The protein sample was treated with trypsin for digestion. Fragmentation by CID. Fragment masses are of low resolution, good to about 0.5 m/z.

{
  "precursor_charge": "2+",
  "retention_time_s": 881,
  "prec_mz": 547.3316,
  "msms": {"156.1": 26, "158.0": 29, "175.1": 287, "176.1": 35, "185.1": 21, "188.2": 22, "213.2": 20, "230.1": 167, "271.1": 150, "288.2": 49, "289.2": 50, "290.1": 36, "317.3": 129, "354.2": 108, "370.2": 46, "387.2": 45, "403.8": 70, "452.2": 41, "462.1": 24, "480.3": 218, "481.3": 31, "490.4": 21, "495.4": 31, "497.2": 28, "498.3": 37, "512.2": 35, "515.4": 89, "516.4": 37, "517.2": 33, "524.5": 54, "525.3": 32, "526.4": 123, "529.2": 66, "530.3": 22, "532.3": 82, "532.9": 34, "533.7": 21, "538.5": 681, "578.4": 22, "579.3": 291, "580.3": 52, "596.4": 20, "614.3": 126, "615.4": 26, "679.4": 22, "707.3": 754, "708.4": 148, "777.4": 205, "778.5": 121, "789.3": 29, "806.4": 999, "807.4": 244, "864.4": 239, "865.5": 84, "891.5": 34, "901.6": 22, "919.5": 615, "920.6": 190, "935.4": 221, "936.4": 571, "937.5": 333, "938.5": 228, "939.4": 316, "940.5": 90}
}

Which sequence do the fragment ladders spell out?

Neutral mass 1092.649 Da (precursor m/z 547.3316, 2+).

y fragments, read from the C-terminus, starting with one water and one proton (19.018):
y1 175.1: +156.1 = R
y2 288.2: +113.1 = L/I
y3 387.2: +99.0 = V
y4 515.4: +128.2 = Q
y5 614.3: +98.9 = V
y6 777.4: +163.1 = Y
From the final y ion to the whole peptide (MH+): 316.3 = S with the terminal +229.16

Here is the b series, read from the N-terminus and starting from a proton (1.007):
b1 317.3: +316.3 = S with the terminal +229.16
b2 480.3: +163.0 = Y
b3 579.3: +99.0 = V
b4 707.3: +128.0 = Q
b5 806.4: +99.1 = V
b6 919.5: +113.1 = L/I
The gap from the last b ion to the whole peptide (MH+, less water) is 156.1, which corresponds to R

Assigned peptide [+229.1629]-SYVQVIR, theoretical mass 1092.649 Da. The steps do not tell L from I, so the letters chosen there are not shown by the ladders.

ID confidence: very high, 99%
Fragment ions:
158.0	y1-NH3
175.1	y1
271.1	y2-NH3
288.2	y2
289.2	a1
317.3	b1
370.2	y3-NH3
387.2	y3
452.2	a2
480.3	b2
481.3	b2 iso1
498.3	y4-NH3
515.4	y4
516.4	y4 iso1
538.5	precursor-H2O^2+
579.3	b3
580.3	b3 iso1
596.4	y5-H2O
614.3	y5
615.4	y5 iso1
679.4	a4
707.3	b4
708.4	b4 iso1
777.4	y6
778.5	y6 iso1
789.3	b5-NH3
806.4	b5
807.4	b5 iso1
891.5	a6
901.6	b6-H2O
919.5	b6
920.6	b6 iso1